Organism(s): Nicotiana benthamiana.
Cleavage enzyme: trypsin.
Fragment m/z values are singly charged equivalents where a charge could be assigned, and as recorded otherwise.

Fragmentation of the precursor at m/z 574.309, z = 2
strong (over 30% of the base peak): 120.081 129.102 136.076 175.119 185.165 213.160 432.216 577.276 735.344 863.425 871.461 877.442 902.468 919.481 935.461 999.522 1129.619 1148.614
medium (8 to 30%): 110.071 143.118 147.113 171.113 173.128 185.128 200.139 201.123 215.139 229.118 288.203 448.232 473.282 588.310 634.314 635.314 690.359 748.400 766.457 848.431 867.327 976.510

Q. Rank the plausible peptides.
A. VLSLM[Oxidation]DQGLR
Match probability: 99%
Alternative assignments: none close

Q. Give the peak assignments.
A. y1 at 175.12; a2 at 185.17; b2 at 213.16; y2 at 288.20; y4 at 473.28; y5 at 588.31; y6 at 735.34; y7 at 848.43; y8-CH4SO at 871.46; y8 at 935.46

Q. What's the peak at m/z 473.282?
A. The identity of the m/z 473.282 peak is y4: the last 4 residues (QGLR), charge 1+.

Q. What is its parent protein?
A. Nucleolar protein 6 isoform X1 (LOC104226778, A0A1U7WR34, Nicotiana sylvestris), residues 417 to 426; the same sequence is also encoded elsewhere (other genes: 1).

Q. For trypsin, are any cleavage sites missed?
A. No site was missed.

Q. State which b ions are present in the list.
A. b2.